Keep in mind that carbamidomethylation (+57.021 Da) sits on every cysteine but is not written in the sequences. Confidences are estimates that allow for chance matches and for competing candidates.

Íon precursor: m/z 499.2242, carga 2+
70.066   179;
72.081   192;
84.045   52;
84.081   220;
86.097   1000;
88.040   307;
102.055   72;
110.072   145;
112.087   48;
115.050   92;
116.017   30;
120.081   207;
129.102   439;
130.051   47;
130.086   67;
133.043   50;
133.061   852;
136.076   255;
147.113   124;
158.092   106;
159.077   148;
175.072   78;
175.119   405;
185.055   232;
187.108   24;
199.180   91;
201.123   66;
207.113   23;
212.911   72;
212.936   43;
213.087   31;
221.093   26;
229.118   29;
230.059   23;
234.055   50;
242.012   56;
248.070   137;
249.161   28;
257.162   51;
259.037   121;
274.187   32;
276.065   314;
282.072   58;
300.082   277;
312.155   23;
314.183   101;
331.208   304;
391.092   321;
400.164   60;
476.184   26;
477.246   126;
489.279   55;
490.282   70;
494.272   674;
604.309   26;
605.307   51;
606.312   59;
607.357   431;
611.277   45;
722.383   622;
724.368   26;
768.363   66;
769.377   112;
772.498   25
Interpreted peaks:
175.12: y1
274.19: y2
331.21: y3
494.27: y4
607.36: y5
722.38: y6
276.07: b2
391.09: b3
158.09: y1-NH3
257.16: y2-NH3
314.18: y3-NH3
477.25: y4-NH3
88.04: a1
248.07: a2
201.12: int. DI-CO
221.09: int. YG
229.12: int. DI
72.08: immonium V
86.10: immonium L/I
112.09: immonium R-NH3
133.04: immonium C(cam)
136.08: immonium Y
Proposed sequence: DCDIYGVR [confident, 99%]
Formula: C41H64N12O15S; Error: +0.4 ppm; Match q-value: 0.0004; Organism: Dreissena polymorpha; Observed mass: 996.434 Da

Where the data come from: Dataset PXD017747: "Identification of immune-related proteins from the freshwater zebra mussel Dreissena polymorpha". Sample organism: Dreissena polymorpha. Digested with trypsin. The instrument in this experiment was Q Exactive HF.